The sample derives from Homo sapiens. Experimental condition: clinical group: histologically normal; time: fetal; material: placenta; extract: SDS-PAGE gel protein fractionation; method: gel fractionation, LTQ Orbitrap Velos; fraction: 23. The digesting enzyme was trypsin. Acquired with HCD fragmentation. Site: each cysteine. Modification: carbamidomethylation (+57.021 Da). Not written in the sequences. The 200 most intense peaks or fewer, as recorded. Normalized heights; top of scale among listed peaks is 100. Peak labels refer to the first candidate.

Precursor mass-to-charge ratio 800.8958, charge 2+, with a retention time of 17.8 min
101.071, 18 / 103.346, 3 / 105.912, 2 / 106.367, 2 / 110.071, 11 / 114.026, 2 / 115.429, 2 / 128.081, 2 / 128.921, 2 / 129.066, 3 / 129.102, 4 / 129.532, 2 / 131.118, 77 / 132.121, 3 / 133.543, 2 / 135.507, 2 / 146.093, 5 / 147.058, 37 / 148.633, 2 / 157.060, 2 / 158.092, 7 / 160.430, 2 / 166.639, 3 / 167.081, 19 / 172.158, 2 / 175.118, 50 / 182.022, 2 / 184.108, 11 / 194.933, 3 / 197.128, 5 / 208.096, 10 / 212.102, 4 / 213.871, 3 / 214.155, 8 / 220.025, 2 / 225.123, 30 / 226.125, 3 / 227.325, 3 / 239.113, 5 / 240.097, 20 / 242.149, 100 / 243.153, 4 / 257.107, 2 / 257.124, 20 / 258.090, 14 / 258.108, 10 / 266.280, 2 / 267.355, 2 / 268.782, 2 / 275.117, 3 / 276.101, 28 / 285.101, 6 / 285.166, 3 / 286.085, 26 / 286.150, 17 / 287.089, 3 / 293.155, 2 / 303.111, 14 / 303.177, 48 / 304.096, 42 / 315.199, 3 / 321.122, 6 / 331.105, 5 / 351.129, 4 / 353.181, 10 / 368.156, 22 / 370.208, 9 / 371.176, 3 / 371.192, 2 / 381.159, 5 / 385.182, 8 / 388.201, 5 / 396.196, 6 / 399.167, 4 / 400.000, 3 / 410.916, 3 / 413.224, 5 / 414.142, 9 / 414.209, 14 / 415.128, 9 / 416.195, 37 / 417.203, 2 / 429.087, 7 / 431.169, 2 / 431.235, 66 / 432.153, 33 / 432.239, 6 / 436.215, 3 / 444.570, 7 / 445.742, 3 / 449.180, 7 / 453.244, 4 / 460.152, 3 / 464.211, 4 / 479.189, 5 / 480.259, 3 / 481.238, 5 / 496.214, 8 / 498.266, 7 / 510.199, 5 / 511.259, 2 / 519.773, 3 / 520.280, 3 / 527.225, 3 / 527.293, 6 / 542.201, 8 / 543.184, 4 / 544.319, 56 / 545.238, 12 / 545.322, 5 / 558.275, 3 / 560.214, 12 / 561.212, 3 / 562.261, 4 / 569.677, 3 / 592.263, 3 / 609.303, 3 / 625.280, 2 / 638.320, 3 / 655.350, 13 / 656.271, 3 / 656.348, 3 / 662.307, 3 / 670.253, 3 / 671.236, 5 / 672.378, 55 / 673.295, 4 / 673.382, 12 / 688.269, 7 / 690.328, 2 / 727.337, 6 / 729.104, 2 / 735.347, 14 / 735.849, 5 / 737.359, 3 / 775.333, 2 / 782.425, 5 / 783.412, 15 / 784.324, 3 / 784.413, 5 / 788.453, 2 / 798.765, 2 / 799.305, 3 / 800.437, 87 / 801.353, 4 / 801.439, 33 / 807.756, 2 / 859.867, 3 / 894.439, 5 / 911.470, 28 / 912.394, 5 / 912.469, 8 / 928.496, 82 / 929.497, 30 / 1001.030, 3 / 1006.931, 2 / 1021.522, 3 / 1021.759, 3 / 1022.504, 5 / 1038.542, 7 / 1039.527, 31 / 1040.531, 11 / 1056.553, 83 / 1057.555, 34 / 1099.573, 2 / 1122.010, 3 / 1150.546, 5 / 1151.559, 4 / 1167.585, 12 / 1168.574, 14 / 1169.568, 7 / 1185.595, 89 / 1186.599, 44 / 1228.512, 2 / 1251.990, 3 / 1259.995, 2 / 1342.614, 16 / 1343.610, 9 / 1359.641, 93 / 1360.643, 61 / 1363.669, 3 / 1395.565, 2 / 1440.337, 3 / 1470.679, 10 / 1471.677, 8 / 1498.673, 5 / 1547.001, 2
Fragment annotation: internal QL 242.149; y9 1185.595; y8 1056.553; y7 928.496; y3 431.235; y4 544.319; y5 672.378; y1 175.118; y2 303.177; y9 iso1 1186.599; b3 416.195; y8 iso1 1057.555; y8-NH3 1039.527; y7 iso1 929.497; y7-NH3 911.470; internal QQ 257.124; internal EQ-H2O 240.097; Q immonium 101.071; y2-NH3 286.150; y6-NH3 783.412; y3-NH3 414.209; y9-NH3 1168.574; y5-NH3 655.350; b4 545.238; y9-H2O 1167.585; y5 iso1 673.382; y8-NH3 iso1 1040.531; internal EQ 258.108; internal QQL 370.208; internal QQQ 385.182; y7-NH3 iso1 912.469; internal QL-CO 214.155; y9-NH3 iso1 1169.568; internal QQQL 498.266; y1-NH3 158.092; y4-NH3 527.293; y3 iso1 432.239; y3-H2O 413.224; y6-NH3 iso1 784.413; y4 iso1 545.322; a3 388.201; b7-NH3 912.394; a1 129.102; b5 673.295; internal QL iso1 243.153; b3-NH3 399.167; y5-NH3 iso1 656.348; b5-NH3 656.271; b4-H2O 527.225; y2-H2O 285.166; b6-NH3 784.324
Match: (+43.01)-LQMEQQQQLQQR
Match confidence: near certain
PTMs: carbamylation on the N-terminus
Chemical formula: C64H109N23O23S
Error: -1.1 ppm
Species: Homo sapiens
Measured neutral mass: 1599.777 Da